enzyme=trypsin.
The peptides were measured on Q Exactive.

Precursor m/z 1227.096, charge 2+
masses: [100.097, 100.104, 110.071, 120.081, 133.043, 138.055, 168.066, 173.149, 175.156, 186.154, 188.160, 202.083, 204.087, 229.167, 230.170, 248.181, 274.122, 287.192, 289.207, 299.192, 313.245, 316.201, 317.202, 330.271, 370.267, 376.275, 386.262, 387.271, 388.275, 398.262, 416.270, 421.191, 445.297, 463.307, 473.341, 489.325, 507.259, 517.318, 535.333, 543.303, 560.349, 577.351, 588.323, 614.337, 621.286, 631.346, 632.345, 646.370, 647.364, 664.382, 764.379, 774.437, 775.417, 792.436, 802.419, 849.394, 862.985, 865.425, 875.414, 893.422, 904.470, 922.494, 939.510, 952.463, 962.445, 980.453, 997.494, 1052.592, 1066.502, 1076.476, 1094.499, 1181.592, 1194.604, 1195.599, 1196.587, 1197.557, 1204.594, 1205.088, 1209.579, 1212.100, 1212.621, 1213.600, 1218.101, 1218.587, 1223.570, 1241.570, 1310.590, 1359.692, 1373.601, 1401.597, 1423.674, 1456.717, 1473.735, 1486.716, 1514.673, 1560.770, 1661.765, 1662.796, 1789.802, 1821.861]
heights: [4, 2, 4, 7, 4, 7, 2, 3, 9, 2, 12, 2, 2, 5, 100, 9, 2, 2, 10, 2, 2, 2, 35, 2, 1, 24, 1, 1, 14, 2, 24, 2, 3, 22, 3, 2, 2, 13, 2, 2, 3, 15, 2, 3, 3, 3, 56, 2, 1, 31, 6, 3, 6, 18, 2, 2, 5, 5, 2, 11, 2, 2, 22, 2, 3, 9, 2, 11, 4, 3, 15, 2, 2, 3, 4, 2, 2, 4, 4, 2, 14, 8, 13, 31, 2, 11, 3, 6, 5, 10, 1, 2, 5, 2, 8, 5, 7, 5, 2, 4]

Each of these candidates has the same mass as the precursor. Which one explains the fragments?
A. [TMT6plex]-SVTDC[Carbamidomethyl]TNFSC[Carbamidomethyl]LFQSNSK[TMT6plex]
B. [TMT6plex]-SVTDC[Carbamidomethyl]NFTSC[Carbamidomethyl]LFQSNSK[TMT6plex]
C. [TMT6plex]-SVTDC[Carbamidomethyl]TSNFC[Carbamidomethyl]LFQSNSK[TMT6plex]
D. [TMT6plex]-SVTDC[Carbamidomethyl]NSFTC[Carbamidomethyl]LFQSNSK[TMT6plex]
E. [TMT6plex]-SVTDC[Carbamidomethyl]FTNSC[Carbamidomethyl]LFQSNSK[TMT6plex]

It is C, [TMT6plex]-SVTDC[Carbamidomethyl]TSNFC[Carbamidomethyl]LFQSNSK[TMT6plex].

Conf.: 0.99
Fragment annotation:
y1: 376.275
y2: 463.307
y3: 577.351
y4: 664.382
y5: 792.436
y6: 939.510
y7: 1052.592
y8: 1212.621
y9: 1359.692
y10: 1473.735
y11: 1560.770
y13: 1821.861
b1: 317.202
b2: 416.270
b3: 517.318
b4: 632.345
b6: 893.422
b7: 980.453
b8: 1094.499
b9: 1241.570
b10: 1401.597
b11: 1514.673
b13: 1789.802
y2-H2O: 445.297
y4-H2O: 646.370
y5-H2O: 774.437
y5-NH3: 775.417
y8-H2O: 1194.604
y8-NH3: 1195.599
y10-NH3: 1456.717
b2-H2O: 398.262
b4-H2O: 614.337
b6-H2O: 875.414
b7-H2O: 962.445
a1: 289.207
a2: 388.275
a3: 489.325
a6: 865.425
a7: 952.463
a8: 1066.502
a10: 1373.601
prec-H2O^2+: 1218.101
prec-NH3^2+: 1218.587
int SN: 202.083
int C[Carbamidomethyl]L: 274.122
int FC[Carbamidomethyl]L: 421.191
immonium F: 120.081
immonium C(cam): 133.043
whole tag: 230.170